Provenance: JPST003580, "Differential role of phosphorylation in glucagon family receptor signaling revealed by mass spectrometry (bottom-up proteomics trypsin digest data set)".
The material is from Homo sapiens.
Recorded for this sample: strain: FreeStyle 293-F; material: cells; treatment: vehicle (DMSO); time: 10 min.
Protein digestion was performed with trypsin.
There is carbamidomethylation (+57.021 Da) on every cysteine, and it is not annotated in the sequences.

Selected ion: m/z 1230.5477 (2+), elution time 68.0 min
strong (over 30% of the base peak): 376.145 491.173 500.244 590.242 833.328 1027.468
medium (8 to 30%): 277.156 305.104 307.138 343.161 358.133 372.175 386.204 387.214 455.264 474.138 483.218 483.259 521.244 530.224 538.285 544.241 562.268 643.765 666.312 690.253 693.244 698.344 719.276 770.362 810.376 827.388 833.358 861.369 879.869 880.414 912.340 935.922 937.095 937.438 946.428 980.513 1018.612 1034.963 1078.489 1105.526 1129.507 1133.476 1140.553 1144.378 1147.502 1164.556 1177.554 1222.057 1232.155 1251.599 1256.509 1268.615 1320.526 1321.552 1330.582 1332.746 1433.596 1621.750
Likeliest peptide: SLGQNPTEAELQDMINEVDADGN, very high
Modified residues: none
Formula: C99H158N28O43S
Calculated mass: 2459.0758 Da
Explained intensity: 55%
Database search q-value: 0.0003
Protein: Calmodulin-1 (CALM1, P0DP23)
Species: Homo sapiens
Specificity: one end was not made by the enzyme
Stretches of unproven order: S1-Q4, P6-T7, A9-E10, D13-M14, D21-N23
Identified fragments: 491.173 y5, 833.328 y8, 500.244 b5, 376.145 y4, 590.242 y6, 1027.468 b10, 1140.553 b11, 810.376 b8-NH3, 719.276 y7, 827.388 b8, 698.344 b7, 386.204 b4, 1433.596 y13, 880.414 b9-H2O, 343.161 internal NEV, 358.133 y4-H2O, 1268.615 b12, 305.104 y3, 1320.526 y12, 483.218 b5-NH3, 1251.599 b12-NH3, 474.138 y5-NH3, 946.428 y9